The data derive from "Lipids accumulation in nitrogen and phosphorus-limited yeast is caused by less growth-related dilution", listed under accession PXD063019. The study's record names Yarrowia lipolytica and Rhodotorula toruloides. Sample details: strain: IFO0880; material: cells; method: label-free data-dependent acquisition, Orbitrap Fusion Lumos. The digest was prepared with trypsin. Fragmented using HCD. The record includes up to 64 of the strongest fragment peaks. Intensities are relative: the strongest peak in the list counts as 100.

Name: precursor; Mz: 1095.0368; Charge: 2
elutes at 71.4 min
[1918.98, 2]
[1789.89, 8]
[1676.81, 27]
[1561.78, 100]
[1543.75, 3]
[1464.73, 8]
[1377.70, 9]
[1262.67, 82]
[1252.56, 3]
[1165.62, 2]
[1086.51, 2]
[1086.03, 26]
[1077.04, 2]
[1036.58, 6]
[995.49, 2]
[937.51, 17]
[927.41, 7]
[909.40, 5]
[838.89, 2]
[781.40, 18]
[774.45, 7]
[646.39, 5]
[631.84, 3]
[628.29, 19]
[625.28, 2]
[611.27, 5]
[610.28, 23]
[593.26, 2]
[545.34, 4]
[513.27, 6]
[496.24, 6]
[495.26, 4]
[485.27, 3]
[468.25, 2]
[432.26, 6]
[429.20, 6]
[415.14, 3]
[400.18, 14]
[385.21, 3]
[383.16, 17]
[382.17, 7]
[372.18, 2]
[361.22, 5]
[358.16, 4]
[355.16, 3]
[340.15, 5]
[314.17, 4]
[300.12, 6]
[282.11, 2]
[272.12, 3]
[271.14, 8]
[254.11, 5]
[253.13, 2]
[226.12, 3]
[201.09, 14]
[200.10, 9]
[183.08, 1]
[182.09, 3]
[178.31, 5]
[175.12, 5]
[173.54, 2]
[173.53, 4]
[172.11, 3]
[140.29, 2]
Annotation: 172.11 -> a2+; 175.12 -> y1+; 182.09 -> b2-H2O+; 183.08 -> b2-NH3+; 200.10 -> b2+; 201.09 -> int(AE); 253.13 -> b3-H2O+; 254.11 -> b3-NH3+; 271.14 -> b3+; 272.12 -> int(AAE); 282.11 -> int(DPS-H2O); 300.12 -> int(DPS); 314.17 -> int(AEL); 340.15 -> int(ELD-H2O); 358.16 -> int(ELD); 361.22 -> y3+; 372.18 -> a4+; 382.17 -> b4-H2O+; 383.16 -> b4-NH3+; 385.21 -> int(AAEL); 400.18 -> b4+; 415.14 -> int(DPSD); 429.20 -> int(AELD); 432.26 -> y4+; 485.27 -> a5+; 495.26 -> b5-H2O+; 496.24 -> b5-NH3+; 513.27 -> b5+; 545.34 -> y5+; 610.28 -> b6-H2O+; 611.27 -> b6-NH3+; 625.28 -> int(PSDPEV); 628.29 -> b6+; 631.84 -> y11++; 646.39 -> y6+; 774.45 -> y7+; 781.40 -> y14++; 909.40 -> b9-H2O+; 927.41 -> b9+; 937.51 -> y8+; 995.49 -> y18++; 1036.58 -> y9+; 1086.03 -> parent-H2O++; 1165.62 -> y10+; 1252.56 -> b12+; 1262.67 -> y11+; 1377.70 -> y12+; 1464.73 -> y13+; 1561.78 -> y14+; 1676.81 -> y15+; 1789.89 -> y16+
Rank 1: QAAELDPSDPEVYQTLASVR, probability 0.99
Modified residues: none | Chemical formula: C94H149N25O35 | Intensity explained: 94% | Bond coverage: 17 of 19 | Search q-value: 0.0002 | Order not shown by the fragments: Q1-A2, S18-V19